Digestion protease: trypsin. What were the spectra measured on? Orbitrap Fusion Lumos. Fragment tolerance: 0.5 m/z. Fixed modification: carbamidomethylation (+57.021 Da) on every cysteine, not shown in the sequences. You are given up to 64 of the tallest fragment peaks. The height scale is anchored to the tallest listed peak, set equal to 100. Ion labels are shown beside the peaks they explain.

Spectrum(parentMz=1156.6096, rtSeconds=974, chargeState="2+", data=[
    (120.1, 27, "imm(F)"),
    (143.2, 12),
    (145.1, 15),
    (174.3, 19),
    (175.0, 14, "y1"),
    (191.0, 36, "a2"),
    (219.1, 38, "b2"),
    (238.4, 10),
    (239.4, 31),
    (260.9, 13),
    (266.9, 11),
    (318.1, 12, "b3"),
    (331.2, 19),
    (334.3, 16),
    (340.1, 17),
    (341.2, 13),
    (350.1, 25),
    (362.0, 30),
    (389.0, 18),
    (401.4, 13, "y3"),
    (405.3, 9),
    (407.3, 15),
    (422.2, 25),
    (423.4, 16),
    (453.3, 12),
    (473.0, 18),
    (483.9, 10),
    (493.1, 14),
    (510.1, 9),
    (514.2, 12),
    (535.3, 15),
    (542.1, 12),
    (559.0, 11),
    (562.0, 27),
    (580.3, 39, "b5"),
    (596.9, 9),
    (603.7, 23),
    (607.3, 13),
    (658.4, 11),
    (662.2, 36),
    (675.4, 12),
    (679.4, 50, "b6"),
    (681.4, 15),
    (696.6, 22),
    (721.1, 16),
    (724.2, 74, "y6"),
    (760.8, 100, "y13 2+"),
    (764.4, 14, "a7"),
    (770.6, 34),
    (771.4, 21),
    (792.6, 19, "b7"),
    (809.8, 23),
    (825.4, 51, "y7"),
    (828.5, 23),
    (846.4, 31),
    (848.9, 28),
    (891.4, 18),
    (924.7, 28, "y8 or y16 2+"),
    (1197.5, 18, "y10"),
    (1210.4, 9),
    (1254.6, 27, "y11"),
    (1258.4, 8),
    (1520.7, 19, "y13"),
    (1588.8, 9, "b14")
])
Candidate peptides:
* AFVFDVIHEGCLVTPPELLR	99%
Modified residues: only the fixed ones
Calculated monoisotopic mass: 2311.2035 Da
Precursor error: +0.5 ppm
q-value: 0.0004
Neutral mass: 2311.205 Da